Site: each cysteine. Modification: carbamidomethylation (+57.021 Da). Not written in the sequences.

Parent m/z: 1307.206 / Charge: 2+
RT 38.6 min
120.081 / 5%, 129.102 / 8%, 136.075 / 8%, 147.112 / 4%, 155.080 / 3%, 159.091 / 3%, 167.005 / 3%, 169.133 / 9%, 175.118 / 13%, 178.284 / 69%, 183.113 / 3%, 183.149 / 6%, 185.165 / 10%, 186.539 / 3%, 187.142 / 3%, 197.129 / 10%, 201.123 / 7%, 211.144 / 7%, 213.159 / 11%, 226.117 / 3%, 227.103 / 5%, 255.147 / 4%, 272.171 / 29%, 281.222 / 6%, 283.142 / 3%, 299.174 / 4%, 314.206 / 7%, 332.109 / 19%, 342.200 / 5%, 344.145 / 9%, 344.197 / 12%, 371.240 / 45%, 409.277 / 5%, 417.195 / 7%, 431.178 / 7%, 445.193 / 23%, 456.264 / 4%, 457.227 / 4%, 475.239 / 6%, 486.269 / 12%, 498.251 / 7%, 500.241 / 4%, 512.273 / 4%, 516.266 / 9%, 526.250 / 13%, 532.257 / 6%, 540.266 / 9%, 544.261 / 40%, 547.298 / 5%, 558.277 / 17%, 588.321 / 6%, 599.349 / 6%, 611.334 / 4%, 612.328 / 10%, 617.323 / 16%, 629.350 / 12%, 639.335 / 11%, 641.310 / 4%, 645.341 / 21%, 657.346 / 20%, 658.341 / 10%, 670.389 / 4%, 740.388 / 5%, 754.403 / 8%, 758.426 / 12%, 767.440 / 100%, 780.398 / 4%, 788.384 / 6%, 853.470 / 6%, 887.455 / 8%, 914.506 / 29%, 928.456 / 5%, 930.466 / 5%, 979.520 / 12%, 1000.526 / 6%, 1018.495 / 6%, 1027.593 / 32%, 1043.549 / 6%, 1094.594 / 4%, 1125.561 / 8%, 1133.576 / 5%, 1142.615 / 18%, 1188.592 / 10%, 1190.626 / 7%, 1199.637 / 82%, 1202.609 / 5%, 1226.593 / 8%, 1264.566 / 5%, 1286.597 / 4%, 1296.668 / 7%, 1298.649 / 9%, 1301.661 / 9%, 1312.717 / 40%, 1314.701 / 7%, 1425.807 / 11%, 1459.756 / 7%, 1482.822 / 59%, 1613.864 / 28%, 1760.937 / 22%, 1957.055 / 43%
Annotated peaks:
767.440 y7
1199.637 y11
1482.822 y14
371.240 y3
1957.055 y18
1312.717 y12
544.261 b5
1027.593 y9
272.171 y2
914.506 y8
1613.864 y15
445.193 internal TDDL
1760.937 y16
645.341 internal PVFMGL
657.346 b6
332.109 internal TDD
1142.615 y10
526.250 b5-H2O
175.118 y1
629.350 a6
486.269 y4
344.197 internal PVF
213.159 b2
639.335 b6-H2O
1425.807 y13
197.129 internal PV
185.165 a2
1188.592 b11
516.266 a5
344.145 internal DDL
169.133 internal PV-CO
754.403 b7
314.206 b3
431.178 internal VTDD
211.144 internal LP
201.123 internal VT
853.470 b8
183.149 internal LP-CO
475.239 internal PVFM
532.257 internal PVFMG
1000.526 b9
599.349 y5
120.081 imm(F)
670.389 y6
255.147 y2-NH3
183.113 internal VT-H2O
Peptide: IVTDDLPVFMGLIGDLFPALDVPR
ID confidence: 0.99
Also possible: none in contention
Modifications: none
Calculated mass: 2612.3924 Da
Share of listed intensity explained: 69%
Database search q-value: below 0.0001
Neutral mass: 2612.397 Da
Order not fixed by the main ion series: I1-V2

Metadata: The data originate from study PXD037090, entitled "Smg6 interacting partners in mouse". Sample: Mus musculus. The sample: material: chromatoid body from testis; genotype: Smg6 germ-cell conditional knockout (Ngn3-Cre); extract: DDX4 immunoprecipitation (chromatoid body isolation). Protein cleavage by trypsin. How were the spectra acquired? On LTQ Orbitrap Elite, using HCD.